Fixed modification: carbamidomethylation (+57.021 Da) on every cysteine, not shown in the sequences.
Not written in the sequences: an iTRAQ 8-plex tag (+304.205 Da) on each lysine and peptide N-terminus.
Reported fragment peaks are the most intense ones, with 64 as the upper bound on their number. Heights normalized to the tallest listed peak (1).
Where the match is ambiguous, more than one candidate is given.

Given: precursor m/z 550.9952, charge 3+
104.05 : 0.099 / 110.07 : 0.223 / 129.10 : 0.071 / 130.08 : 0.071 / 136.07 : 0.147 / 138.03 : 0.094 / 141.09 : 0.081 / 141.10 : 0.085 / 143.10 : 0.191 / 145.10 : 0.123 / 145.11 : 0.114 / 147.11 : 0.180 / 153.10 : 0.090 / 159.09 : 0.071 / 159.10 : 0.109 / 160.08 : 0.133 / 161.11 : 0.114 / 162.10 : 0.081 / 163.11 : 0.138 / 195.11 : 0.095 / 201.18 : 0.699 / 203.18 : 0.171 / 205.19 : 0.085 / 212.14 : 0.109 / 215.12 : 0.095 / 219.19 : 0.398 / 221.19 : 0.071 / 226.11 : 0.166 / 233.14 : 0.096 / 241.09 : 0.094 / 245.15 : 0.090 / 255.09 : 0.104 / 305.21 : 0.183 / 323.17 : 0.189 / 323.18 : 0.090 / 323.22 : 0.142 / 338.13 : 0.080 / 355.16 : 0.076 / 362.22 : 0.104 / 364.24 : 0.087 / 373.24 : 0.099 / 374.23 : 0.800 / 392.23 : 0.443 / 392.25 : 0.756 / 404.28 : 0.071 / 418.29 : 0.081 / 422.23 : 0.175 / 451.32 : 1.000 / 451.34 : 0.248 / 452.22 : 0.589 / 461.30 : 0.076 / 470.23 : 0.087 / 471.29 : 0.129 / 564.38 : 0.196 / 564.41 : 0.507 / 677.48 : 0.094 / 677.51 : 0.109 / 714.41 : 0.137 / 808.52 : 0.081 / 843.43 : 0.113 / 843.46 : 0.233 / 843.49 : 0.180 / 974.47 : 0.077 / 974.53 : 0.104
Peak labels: y1 = 451.32 | y2 = 564.41 | y3 = 677.48 | y4 = 808.52 | b1 = 392.25 | b4 = 714.41 | b5 = 843.46 | b2-H2O = 471.29 | a2 = 461.30 | internal PPQ = 323.17 | imm M = 104.05 | intact tag = 305.21
Proposed sequence: SPPQEMLLK (99%)
Modified residues: only the fixed ones
Cleavages seen: 6 of 8
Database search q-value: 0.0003
Order not shown by the fragments: P2-Q4

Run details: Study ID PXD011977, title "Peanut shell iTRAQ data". The biological material was derived from Arachis hypogaea. Conditions of this sample: run type: fraction series; material: shell; extract: high-pH reversed-phase peptide fraction; itraq channels: mixed treatment conditions. Enzyme used for proteolysis: trypsin. The measurements were made on TripleTOF 5600.